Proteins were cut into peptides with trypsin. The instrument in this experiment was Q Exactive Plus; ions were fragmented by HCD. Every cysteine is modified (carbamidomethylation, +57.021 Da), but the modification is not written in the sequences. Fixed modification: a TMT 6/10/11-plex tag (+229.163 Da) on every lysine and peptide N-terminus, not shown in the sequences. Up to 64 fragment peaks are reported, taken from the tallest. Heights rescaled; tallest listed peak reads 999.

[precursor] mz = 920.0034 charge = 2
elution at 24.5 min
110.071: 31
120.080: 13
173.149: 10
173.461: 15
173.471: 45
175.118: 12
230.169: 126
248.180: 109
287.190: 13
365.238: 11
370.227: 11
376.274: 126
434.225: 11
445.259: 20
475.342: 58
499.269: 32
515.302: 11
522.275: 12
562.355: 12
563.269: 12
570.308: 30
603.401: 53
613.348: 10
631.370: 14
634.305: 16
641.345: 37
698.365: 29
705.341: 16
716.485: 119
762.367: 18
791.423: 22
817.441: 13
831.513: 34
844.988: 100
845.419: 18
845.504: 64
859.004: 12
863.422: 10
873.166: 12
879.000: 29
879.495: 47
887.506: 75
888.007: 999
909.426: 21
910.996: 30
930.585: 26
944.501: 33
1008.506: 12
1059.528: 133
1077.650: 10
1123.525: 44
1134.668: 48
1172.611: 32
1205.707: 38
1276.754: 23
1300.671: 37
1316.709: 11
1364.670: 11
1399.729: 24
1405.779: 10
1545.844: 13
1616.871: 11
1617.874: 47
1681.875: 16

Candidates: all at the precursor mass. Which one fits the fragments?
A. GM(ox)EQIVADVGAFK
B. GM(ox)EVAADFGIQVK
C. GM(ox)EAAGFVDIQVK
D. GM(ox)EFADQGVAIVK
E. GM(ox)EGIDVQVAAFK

C, that is, GM(ox)EAAGFVDIQVK. Ion types: b and y; matched: 6 for A, 11 for B, 21 for C, 8 for D and 6 for E.

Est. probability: 0.99
Fragment matches:
  376.27 y1
  475.34 y2
  603.40 y3
  716.49 y4
  831.51 y5
  930.59 y6
  1077.65 y7
  1134.67 y8
  1205.71 y9
  1276.75 y10
  1405.78 y11
  287.19 b1
  434.23 b2
  563.27 b3
  634.31 b4
  705.34 b5
  762.37 b6
  909.43 b7
  1008.51 b8
  1123.53 b9
  1364.67 b11
  370.23 b2-CH4SO
  499.27 b3-CH4SO
  570.31 b4-CH4SO
  641.35 b5-CH4SO
  698.37 b6-CH4SO
  944.50 b8-CH4SO
  1059.53 b9-CH4SO
  1172.61 b10-CH4SO
  1300.67 b11-CH4SO
  888.01 parent-CH4SO^2
  911.00 parent-H2O^2
  120.08 imm. F
  230.17 whole tag